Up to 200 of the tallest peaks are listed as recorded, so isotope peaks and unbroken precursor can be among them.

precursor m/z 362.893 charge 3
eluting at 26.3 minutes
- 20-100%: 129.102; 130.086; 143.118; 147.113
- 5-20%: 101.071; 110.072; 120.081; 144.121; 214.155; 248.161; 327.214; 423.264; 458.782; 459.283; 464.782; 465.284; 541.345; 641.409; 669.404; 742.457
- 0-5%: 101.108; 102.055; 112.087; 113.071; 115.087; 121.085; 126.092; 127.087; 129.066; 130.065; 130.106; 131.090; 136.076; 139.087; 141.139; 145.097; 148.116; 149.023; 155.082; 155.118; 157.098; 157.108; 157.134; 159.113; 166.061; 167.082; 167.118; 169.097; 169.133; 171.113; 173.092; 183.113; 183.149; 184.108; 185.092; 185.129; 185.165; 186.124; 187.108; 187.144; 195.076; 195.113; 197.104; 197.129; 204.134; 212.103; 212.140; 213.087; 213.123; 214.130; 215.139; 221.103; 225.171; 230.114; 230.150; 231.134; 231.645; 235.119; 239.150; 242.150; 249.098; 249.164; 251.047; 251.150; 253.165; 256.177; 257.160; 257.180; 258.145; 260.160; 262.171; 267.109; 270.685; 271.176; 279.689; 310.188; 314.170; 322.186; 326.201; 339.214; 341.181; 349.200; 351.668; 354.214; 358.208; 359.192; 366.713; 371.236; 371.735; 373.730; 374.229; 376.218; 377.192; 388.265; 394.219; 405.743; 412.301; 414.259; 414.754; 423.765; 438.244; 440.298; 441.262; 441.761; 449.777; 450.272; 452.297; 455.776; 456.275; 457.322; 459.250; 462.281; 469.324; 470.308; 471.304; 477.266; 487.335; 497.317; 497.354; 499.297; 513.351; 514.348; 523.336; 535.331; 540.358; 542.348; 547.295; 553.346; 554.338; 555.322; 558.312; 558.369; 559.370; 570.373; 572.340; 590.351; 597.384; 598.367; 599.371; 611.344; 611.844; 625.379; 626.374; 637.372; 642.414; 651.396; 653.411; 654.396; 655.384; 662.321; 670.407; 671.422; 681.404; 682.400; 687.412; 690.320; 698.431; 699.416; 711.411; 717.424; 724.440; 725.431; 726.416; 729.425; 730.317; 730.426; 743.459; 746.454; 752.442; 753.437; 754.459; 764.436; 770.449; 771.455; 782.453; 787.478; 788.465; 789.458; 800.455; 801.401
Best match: [+57.0215]-IAVRLTQTK [90%]
Mods: carbamidomethylation on the N-terminus
Elemental formula: C47H87N15O14
Share of listed intensity explained: 54%
Cleavages seen: 8 of 8
Source protein: Retinol-binding protein 2 (Rbp2, Q08652)
Protein positions: 33-41
Organism: Mus musculus
Labelled peaks:
  143.118 a1
  129.102 y1-18
  147.113 y1
  130.086 y1-17
  458.782 y8^2+
  248.161 y2
  423.264 y7^2+
  459.283 y8^2+ iso1
  327.214 AVR internal
  144.121 a1 iso1
  214.155 a2
  101.071 Q immonium
  423.765 y7^2+ iso1
  230.150 y2-18
  171.113 b1
  729.425 y6-17
  197.129 LT-18 internal
  497.317 b4
  449.777 y8-18^2+
  440.298 AVRL internal
  359.192 y3-17
  477.266 y4
  112.087 R-17 immonium
  590.351 y5
  470.308 VRLT internal
  230.114 TQ internal
  130.106 y1-18 iso1
  373.730 y6^2+
  358.208 y3-18
  746.454 y6
  450.272 y8-17^2+
  730.426 y6-17 iso1
  131.090 y1-17 iso1
  231.134 y2-17
  249.164 y2 iso1
  101.108 K immonium
  212.103 TQ-18 internal
  256.177 VR internal
  242.150 b2
  148.116 y1 iso1
  414.259 y7-18^2+
  469.324 a4
  187.144 LT-28 internal
  374.229 y6^2+ iso1
  414.754 y7-17^2+
  499.297 RLTQ internal
  376.218 y3
  215.139 LT internal
  572.340 y5-18

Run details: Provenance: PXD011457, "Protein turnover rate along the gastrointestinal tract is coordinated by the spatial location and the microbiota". This one is from Mus musculus. Sample conditions: fraction: SAX fraction pH 11. Enzyme: trypsin. Fragmentation used: HCD.